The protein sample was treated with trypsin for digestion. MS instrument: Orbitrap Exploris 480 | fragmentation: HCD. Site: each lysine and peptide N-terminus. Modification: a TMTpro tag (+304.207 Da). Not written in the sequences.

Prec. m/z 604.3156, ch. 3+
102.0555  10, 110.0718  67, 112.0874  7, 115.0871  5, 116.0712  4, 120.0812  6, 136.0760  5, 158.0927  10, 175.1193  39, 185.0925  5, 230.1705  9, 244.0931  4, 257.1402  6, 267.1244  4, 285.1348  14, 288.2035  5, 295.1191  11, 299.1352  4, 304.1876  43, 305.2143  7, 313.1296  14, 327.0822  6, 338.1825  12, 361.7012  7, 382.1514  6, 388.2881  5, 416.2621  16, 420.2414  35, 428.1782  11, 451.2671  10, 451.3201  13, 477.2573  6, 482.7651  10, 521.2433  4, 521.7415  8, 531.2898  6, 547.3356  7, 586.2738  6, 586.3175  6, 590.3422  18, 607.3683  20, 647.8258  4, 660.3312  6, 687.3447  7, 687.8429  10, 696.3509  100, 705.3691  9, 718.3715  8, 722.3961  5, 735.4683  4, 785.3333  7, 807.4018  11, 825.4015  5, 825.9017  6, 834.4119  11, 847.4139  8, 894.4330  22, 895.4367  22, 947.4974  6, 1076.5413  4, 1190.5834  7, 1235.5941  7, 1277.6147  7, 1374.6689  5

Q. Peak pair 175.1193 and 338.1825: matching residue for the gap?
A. The observed gap, 163.0632, agrees with the residue mass of tyrosine (Y), 163.0633.

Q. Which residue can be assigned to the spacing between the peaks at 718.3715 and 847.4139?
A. Observed 129.0424, residue mass 129.0426, matched to glutamate (E).

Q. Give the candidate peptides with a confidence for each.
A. DPSNELEDLRYR
Match probability: 99%

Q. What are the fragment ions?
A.
ion	m/z
y1	175.1193
y2	338.1825
y4	607.3683
y4^2	304.1876
y5	722.3961
y5^2	361.7012
y7^2	482.7651
y10^2	647.8258
y11^2	696.3509
b1	420.2414
b4	718.3715
b5	847.4139
y1-17	158.0927
y3-17	477.2573
y4-17	590.3422
y5-17	705.3691
y6-17	834.4119
y7-17	947.4974
y8-17	1076.5413
y9-17	1190.5834
y10-17	1277.6147
y11-17	1374.6689
y11-18^2	687.3447
y11-17^2	687.8429
b3-18	586.3175
internal PS	185.0925
internal NE	244.0931
internal PSN	299.1352
internal PSNE	428.1782
imm E	102.0555
imm R-17	112.0874
imm Y	136.0760
whole tag	305.2143

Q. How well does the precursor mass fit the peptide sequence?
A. The expected m/z is 604.3133, making the error +3.7 ppm.

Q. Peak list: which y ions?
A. y1, y2, y4, y5, y7, y10 and y11.

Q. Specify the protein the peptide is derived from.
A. Nesprin-3 (Syne3, Q4FZC9), residues 868 to 879.